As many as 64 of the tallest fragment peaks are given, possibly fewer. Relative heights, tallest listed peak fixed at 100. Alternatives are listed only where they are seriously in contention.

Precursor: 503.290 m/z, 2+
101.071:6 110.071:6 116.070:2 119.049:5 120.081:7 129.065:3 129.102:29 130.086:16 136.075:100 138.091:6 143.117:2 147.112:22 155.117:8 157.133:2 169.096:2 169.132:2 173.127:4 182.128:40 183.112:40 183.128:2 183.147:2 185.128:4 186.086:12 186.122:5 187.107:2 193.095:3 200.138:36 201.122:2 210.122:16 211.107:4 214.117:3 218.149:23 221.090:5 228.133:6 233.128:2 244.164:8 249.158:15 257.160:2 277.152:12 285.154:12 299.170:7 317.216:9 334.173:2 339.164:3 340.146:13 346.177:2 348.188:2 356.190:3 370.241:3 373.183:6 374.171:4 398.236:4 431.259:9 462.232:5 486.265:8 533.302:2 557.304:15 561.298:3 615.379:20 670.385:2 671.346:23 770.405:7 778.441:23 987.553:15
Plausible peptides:
1. QVYLANVAK (confident)
PTMs: none
Elemental formula: C46H76N12O13
Calculated mass: 1004.5655 Da
Intensity explained: 69%
Protein: Mitochondrial 54S ribosomal protein YmL22 (DASC09_042340, A0AAV5QQ87)
Residues whose order the peaks leave open: Q1-V2, L4-A5
Assignments:
m/z 101.071: a1
m/z 129.102: y1-H2O
m/z 130.086: y1-NH3
m/z 136.075: immonium Y
m/z 147.112: y1
m/z 157.133: LA-CO internal
m/z 185.128: LA internal
m/z 186.086: AN internal
m/z 186.122: NV-CO internal
m/z 200.138: a2
m/z 201.122: y2-NH3
m/z 210.122: b2-H2O
m/z 211.107: b2-NH3
m/z 214.117: NV internal
m/z 218.149: y2
m/z 228.133: b2
m/z 249.158: YL-CO internal
m/z 277.152: YL internal
m/z 285.154: ANV internal
m/z 299.170: LAN internal
m/z 317.216: y3
m/z 348.188: YLA internal
m/z 356.190: ANVA internal
m/z 373.183: b3-H2O
m/z 374.171: b3-NH3
m/z 398.236: LANV internal
m/z 431.259: y4
m/z 462.232: YLAN internal
m/z 486.265: b4-H2O
m/z 557.304: b5-H2O
m/z 615.379: y6
m/z 671.346: b6-H2O
m/z 778.441: y7

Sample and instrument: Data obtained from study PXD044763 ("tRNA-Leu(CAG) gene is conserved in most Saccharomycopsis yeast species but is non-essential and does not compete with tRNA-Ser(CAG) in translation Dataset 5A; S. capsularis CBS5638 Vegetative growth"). The sample was obtained from Saccharomycopsis capsularis. The sample: strain: CBS5638; material: cells; time: 3 days (vegetative growth); medium: YPD agar. The proteins were cleaved with trypsin. Instrument = Q Exactive. The peak lists were processed by MaxQuant, which moves fragments of known charge to their 1+ m/z.